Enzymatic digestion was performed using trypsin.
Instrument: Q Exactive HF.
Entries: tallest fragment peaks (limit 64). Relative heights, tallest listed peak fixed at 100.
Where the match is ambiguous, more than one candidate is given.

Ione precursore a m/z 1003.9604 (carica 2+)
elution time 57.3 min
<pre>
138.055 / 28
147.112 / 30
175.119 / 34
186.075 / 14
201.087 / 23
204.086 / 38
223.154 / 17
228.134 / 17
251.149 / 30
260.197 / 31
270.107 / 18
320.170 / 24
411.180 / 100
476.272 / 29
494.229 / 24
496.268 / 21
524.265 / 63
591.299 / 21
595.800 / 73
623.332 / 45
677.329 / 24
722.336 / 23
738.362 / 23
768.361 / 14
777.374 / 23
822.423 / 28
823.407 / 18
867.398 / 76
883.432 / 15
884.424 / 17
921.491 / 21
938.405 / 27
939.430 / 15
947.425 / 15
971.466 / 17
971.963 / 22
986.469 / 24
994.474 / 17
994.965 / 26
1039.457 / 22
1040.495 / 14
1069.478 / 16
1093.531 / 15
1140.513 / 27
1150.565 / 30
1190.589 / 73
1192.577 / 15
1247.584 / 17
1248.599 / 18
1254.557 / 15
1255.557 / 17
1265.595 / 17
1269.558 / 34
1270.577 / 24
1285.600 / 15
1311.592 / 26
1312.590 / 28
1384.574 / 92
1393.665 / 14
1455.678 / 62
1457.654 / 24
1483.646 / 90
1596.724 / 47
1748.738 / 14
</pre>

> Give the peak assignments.
147.112 (y1+), 260.197 (y2+), 476.272 (y4+), 591.299 (y5+), 722.336 (y6+), 938.405 (y8+), 1039.457 (y9+), 1140.513 (y10+), 1269.558 (y11+), 1384.574 (y12+), 1483.646 (y13+), 1596.724 (y14+), 947.425 (y16++), 411.180 (b3+), 524.265 (b4+), 623.332 (b5+), 738.362 (b6+), 867.398 (b7+), 496.268 (a4+), 994.965 (prec-H2O++), 223.154 (internal-HL-CO), 251.149 (internal-HL)

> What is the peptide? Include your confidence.
LC(cam)HLVDETTSEMDSELK
Confidence in the match: 99%
Close rivals: nothing close

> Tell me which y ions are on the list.
y1, y2, y4, y5, y6, y8, y9, y10, y11, y12, y13, y14 and y16.